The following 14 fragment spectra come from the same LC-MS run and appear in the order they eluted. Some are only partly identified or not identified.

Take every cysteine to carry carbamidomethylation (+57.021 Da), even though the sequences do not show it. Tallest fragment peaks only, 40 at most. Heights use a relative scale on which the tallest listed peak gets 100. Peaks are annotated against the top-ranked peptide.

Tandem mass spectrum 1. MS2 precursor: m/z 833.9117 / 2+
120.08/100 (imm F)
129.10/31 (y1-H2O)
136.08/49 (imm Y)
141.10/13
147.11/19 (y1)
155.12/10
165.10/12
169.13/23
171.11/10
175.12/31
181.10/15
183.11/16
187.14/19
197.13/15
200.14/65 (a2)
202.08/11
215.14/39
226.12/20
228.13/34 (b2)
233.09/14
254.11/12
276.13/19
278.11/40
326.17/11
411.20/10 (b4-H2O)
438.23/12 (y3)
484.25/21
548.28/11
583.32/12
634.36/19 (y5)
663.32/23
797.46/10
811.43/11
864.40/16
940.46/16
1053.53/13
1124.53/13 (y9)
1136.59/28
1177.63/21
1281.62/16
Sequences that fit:
  NINSINFDNPVYQK via the M+1 peak (toss-up, 45%)
  NINSINFDN[+0.9840]PVYQK (long shot, 10%)
  something else (toss-up, 45%)

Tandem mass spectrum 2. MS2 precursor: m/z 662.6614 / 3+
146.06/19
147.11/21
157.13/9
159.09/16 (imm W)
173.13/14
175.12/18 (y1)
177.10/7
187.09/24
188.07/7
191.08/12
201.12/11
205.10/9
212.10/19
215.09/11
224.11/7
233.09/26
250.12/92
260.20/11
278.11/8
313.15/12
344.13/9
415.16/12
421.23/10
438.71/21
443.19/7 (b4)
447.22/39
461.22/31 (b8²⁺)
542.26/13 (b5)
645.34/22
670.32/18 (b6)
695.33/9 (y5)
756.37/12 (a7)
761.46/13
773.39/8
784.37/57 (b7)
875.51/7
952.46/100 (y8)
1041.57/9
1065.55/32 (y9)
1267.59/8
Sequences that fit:
  M[+15.9949]IE[-18.0106]AVQNHIGSLNWGYR (very likely, 85%)
  something else (long shot, 15%)
Modifications: oxidation on M1 and dehydration on E3 | Elemental formula: C88H132N26O25S

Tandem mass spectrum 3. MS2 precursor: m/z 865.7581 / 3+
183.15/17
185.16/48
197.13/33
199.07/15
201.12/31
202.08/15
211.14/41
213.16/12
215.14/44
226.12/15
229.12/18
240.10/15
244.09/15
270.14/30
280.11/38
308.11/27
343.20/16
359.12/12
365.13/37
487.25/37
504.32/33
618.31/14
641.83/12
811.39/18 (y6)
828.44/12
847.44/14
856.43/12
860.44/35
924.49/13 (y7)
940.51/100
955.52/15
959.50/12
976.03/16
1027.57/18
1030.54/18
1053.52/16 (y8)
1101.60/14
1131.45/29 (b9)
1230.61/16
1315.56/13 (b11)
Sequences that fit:
  IYCQNHDEAIALLEIYEKDEK via the M+1 peak (likely, 80%)
  something else (long shot, 20%)

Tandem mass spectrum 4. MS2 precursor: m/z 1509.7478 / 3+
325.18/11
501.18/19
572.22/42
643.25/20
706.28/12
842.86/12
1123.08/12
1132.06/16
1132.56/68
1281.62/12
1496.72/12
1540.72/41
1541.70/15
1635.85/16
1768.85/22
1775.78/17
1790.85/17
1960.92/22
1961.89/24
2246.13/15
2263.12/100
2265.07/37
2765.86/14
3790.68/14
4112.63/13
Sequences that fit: unassigned

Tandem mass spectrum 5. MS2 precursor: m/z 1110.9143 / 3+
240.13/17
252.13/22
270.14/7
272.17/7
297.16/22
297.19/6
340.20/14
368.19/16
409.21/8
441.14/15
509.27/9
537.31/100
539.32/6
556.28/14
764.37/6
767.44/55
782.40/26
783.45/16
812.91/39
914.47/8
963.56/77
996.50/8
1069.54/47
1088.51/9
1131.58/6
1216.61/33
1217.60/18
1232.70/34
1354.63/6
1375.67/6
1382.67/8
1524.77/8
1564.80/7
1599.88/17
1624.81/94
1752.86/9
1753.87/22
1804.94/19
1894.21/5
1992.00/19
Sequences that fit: unknown

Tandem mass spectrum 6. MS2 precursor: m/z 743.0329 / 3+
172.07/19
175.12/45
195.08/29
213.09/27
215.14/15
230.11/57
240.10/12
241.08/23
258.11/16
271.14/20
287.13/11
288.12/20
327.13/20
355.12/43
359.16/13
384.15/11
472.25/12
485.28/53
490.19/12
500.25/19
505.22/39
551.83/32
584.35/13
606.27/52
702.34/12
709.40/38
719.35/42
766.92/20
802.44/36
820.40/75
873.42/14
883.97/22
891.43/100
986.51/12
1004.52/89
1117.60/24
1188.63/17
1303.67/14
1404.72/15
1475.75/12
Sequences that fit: none found

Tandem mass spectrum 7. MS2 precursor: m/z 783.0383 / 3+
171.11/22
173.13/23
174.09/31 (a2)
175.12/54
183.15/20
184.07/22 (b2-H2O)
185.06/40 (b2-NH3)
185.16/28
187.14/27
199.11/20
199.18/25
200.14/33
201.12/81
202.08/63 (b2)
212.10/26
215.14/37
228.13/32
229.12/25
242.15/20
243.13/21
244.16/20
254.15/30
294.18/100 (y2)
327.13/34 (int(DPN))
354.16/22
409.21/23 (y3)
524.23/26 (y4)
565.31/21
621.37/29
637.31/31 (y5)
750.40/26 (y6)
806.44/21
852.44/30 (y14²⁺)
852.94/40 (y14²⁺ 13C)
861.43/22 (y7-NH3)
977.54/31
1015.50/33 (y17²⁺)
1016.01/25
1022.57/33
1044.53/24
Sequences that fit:
  NSDPNDPNREMVVQLLDDFK via the M+1 peak (likely, 70%)
  NSDPNDPN[+0.9840]REMVVQLLDDFK (long shot, 10%)
  NSDPN[+0.9840]DPNREMVVQLLDDFK (long shot, 5%)
  something else (long shot, 15%)

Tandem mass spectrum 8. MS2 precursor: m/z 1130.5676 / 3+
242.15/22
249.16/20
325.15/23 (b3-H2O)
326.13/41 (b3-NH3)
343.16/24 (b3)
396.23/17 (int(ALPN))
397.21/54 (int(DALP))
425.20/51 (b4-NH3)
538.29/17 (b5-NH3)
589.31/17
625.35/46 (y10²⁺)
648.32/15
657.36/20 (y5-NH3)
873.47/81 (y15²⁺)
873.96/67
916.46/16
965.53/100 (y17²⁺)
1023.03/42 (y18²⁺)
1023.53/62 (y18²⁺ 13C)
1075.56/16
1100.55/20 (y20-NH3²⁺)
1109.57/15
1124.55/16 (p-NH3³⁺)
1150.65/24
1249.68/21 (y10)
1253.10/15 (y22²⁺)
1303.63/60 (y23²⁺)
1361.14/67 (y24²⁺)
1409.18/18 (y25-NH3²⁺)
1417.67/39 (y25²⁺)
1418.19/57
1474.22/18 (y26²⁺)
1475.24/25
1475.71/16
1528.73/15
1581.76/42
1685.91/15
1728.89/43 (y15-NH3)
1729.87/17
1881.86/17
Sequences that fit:
  QVDVLIDTCQGDDALPNGLDVTFEVTELRR via the M+1 peak (very likely, 90%)
Modifications: only the fixed ones | Elemental formula: C144H234N40O52S

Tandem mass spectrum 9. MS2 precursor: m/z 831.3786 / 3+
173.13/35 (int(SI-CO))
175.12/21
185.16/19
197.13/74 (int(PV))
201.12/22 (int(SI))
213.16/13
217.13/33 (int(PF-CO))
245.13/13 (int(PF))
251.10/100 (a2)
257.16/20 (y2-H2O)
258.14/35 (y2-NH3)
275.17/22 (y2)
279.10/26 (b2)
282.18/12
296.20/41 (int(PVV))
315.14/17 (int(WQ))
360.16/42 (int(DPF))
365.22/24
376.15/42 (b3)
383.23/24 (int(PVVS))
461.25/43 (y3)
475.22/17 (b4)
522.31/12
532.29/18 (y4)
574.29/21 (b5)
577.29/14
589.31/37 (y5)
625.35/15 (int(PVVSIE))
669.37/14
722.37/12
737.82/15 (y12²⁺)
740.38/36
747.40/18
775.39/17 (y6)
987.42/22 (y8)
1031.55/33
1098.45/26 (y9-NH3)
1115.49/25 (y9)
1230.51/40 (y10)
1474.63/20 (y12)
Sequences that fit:
  DYPVVSIEDPFDQD[-18.0106]DWGAWQK (toss-up, 45%)
  DYPVVSIEDPFDQDD[-18.0106]WGAWQK (toss-up, 45%)

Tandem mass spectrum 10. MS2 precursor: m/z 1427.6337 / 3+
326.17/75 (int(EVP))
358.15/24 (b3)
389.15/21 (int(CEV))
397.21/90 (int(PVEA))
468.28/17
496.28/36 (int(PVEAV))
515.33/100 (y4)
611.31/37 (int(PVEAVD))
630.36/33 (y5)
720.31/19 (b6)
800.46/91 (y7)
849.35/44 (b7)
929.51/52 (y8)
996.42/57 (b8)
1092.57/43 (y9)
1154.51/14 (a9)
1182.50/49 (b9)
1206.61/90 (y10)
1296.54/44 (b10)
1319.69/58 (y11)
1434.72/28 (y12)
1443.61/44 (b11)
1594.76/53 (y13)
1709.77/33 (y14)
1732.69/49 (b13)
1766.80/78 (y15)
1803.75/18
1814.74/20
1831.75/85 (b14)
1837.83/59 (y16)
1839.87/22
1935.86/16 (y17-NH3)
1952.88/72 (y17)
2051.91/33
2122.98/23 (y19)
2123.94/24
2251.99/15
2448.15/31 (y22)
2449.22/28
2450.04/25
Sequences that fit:
  YGHFSQEFWNFCEVPVEAVDAGDCDINYEGLDNLLR via the M+2 peak (near certain, 99%)
Modifications: only the fixed ones | Elemental formula: C190H268N48O62S2

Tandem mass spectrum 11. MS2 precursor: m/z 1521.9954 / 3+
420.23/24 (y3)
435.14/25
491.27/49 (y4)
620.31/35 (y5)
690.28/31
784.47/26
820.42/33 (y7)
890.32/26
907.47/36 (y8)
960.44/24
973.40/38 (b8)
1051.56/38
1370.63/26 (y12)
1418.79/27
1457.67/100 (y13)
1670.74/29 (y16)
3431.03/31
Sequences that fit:
  VYGGCLCYGPPIEN[+0.9840]GFYYDMYLEEGGVSSNDFSSLEALCK via the M+2 peak (toss-up, 40%)
  VYGGCLCYGPPIENGFYYDMYLEEGGVSSNDFSSLEALCK via the M+3 peak (long shot, 20%)
  something else (toss-up, 40%)

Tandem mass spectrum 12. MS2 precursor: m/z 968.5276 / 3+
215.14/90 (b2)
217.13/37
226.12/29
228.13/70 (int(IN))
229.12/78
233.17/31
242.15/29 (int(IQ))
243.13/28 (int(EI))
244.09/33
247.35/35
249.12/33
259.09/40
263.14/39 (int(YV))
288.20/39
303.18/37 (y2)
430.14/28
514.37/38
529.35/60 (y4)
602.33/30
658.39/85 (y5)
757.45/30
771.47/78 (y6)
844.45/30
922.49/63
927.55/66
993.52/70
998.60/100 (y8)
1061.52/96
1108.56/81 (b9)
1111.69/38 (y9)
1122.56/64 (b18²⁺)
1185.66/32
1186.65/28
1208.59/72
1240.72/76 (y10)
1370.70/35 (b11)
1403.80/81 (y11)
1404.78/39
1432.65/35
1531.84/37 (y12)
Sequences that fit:
  TLFKEDFINYVQYEINLLELIQR via the M+2 peak (near certain, 99%)
Modifications: none | Elemental formula: C136H209N31O39

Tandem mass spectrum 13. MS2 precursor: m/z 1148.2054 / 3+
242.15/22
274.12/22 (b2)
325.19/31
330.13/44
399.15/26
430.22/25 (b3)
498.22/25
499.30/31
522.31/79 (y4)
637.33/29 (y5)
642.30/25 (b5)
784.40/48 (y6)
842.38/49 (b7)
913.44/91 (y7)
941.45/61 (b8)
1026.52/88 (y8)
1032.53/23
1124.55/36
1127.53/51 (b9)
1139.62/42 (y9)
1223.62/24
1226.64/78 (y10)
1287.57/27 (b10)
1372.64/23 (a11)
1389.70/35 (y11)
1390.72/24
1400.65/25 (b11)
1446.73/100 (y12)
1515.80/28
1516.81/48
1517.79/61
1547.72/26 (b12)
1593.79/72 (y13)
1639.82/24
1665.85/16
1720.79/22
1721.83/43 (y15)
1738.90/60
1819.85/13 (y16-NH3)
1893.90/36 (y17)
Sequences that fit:
  LCRPDAEVWCLFGDGAFGYSLIEFDTFVR via the M+2 peak (near certain, 99%)
Modifications: only the fixed ones | Elemental formula: C158H226N38O45S2

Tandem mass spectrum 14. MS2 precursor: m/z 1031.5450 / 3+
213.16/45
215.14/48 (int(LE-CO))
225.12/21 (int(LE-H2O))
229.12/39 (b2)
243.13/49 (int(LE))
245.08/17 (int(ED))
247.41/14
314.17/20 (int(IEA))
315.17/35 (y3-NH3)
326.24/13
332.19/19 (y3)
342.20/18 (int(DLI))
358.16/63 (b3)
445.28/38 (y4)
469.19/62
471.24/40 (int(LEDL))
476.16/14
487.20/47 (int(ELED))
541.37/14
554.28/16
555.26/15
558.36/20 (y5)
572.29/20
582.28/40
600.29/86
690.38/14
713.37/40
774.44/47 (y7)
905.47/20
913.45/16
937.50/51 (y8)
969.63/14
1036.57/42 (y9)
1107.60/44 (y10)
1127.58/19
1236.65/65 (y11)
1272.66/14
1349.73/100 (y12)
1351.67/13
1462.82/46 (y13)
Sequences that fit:
  DLEMRNLRELEDLIIEAVYTDIIQGK via the M+3 peak (toss-up, 55%)
  DLEMRN[+0.9840]LRELEDLIIEAVYTDIIQGK via the M+2 peak (long shot, 30%)

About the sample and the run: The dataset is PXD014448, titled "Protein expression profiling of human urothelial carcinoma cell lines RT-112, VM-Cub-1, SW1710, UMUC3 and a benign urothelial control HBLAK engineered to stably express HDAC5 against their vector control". The sample originates from Homo sapiens. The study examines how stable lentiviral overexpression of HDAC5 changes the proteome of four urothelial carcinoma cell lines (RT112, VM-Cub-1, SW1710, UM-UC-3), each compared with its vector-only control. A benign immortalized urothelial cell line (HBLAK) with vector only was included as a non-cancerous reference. Conditions of this sample: strain: UM-UC-3; material: cultured cells; genotype: empty vector control; health: urothelial carcinoma; medium: DMEM GlutaMAX with 10% fetal calf serum. Peptides were generated by digestion with trypsin. Spectra were recorded on Q Exactive using HCD fragmentation.